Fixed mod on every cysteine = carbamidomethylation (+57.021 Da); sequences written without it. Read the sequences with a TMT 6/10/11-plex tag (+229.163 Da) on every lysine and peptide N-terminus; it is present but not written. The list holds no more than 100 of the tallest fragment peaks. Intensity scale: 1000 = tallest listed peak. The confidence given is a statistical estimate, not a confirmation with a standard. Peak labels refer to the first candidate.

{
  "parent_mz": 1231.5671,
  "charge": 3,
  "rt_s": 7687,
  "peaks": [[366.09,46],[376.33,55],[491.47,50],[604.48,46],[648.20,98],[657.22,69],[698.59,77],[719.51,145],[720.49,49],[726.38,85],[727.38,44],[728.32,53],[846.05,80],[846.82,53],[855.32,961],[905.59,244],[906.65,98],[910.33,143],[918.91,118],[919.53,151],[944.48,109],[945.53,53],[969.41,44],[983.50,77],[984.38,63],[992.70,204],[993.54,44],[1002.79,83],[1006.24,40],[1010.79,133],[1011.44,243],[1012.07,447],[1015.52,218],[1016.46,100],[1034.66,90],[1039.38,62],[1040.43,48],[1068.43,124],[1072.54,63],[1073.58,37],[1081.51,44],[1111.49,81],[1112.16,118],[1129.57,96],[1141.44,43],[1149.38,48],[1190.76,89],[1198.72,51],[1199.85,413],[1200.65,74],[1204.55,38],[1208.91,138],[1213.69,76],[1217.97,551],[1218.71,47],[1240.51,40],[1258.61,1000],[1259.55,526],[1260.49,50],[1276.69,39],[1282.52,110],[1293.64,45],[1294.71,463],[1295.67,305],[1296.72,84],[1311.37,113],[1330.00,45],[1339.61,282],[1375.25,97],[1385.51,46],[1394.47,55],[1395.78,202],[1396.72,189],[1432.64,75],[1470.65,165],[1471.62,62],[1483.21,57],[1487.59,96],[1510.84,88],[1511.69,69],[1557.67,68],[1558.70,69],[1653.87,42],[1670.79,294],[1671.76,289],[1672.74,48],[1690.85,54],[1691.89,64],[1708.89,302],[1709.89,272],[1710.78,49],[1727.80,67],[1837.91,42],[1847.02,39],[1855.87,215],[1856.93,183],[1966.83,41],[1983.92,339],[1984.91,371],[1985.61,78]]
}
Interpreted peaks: y(1) +K (376.33), y(2) +D (491.47), y(3) +L (604.48), y(4) +D (719.51), y(5) +W (905.59), y(6) +E (1034.66), y(8) +PY (1294.71), y(8)²⁺ (648.20), y(9) +T (1395.78), y(9)²⁺ (698.59), y(10) +D (1510.84), y(12) +PT (1708.89), y(12)²⁺ (855.32), y(13)²⁺ +Q (918.91), y(15)²⁺ +GQ (1011.44), y(16)²⁺ +L (1068.43), y(17)²⁺ +S (1111.49), y(19)²⁺ +PD (1217.97), y(20)²⁺ +E (1282.52), b(14) (1558.70), b(22)²⁺ (1199.85), b(26)²⁺ (1487.59), y(8)-H2O (1276.69), y(12)-H2O (1690.85), y(12)-NH3 (1691.89), b(12)-NH3 or y(22)²⁺ (1339.61), y(4) M+1 (720.49), y(5) M+1 (906.65), y(8) M+1 (1295.67), y(9) M+1 (1396.72), y(10) M+1 (1511.69), y(12) M+1 (1709.89)
Interpretation: DGDTQ(-nh3)TDAGGEPDSLGQQPTDTPYEWDLDK
ID confidence: low, 55%
Next best: -

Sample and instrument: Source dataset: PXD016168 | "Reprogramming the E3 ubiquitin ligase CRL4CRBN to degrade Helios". The sample comes from Homo sapiens. The sample: run type: fraction series; strain: Jurkat; material: cells; health: T-cell acute lymphoblastic leukemia cell line; time: 4 hours; tmt channels: vehicle (DMSO) x3, ALV1 1 µM, ALV2 1 µM; fraction: 23. Digestion protease: trypsin. The spectra come from Orbitrap Fusion Lumos, and fragmentation was by CID. Fragment m/z values are accurate only to about 0.5.